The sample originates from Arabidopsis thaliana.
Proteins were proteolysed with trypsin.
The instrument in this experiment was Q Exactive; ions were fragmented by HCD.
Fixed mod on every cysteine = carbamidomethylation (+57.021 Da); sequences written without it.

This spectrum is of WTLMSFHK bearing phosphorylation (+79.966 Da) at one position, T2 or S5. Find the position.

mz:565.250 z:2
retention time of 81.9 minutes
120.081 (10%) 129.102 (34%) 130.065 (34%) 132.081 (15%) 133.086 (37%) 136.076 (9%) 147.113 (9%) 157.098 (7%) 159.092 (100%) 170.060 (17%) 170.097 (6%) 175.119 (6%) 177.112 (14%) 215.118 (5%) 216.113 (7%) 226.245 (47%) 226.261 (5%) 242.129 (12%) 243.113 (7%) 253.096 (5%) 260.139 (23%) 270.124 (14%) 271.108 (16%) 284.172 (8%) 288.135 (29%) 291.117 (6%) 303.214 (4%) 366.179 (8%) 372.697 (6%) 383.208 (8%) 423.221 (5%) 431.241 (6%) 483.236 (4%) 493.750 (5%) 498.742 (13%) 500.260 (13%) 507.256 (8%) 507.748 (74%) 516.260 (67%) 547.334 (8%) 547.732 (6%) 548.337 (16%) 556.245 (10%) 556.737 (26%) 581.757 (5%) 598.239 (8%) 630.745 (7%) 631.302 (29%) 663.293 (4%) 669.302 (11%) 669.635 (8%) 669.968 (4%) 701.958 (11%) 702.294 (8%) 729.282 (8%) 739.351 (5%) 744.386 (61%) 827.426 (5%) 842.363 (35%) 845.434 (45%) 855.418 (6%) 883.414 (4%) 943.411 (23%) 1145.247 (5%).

The peptide is WTLMS(ph)FHK, with the modification on S5. b2 at 288.135, y5 at 729.282 and y6 at 842.363: consistent with S5, not with T2.

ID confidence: very high, 99%
Peaks accounted for: 147.113: y1, 284.172: y2, 431.241: y3, 598.239: y4, 729.282: y5, 842.363: y6, 943.411: y7, 288.135: b2, 129.102: y1-H2O, 500.260: y4-H3PO4, 631.302: y5-H3PO4, 744.386: y6-H3PO4, 372.697: y6-H3PO4^2+, 845.434: y7-H3PO4, 423.221: y7-H3PO4^2+, 270.124: b2-H2O, 383.208: b3-H2O, 260.139: a2, 516.260: precursor-H3PO4^2+, 556.245: precursor-H2O^2+, 556.737: precursor-NH3^2+, 120.081: immonium F, 159.092: immonium W